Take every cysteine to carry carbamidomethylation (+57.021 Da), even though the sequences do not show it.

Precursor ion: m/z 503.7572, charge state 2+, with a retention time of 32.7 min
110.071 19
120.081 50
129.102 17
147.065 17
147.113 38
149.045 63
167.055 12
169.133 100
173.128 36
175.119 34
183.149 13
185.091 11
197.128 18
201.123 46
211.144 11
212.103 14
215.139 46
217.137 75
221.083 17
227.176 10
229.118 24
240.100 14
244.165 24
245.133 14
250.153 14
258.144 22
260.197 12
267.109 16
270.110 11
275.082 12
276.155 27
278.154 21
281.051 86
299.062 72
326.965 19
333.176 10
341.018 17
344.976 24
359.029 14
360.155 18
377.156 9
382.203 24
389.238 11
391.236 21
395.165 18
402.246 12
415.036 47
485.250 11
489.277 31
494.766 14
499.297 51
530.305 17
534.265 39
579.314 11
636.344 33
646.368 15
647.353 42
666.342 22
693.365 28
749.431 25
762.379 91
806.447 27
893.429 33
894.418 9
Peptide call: LMDLGGCIK, probability 99%
PTMs: only the fixed ones
Molecular formula: C42H75N11O13S2
Share of listed intensity explained: 22%
Precursor neutral mass: 1005.500 Da
Cleavage: one end was not made by the enzyme
Assigned peaks: 129.102 is y1-H2O, 147.113 is y1, 217.137 is a2, 245.133 is b2, 260.197 is y2, 275.082 is internal GGC, 360.155 is b3, 534.265 is y5, 647.353 is y6, 762.379 is y7, 893.429 is y8

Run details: Organism of origin: Bos taurus. Sample conditions: strain: Holstein; material: rumen epithelium. The digesting enzyme was trypsin. These are HCD spectra acquired on Q Exactive HF.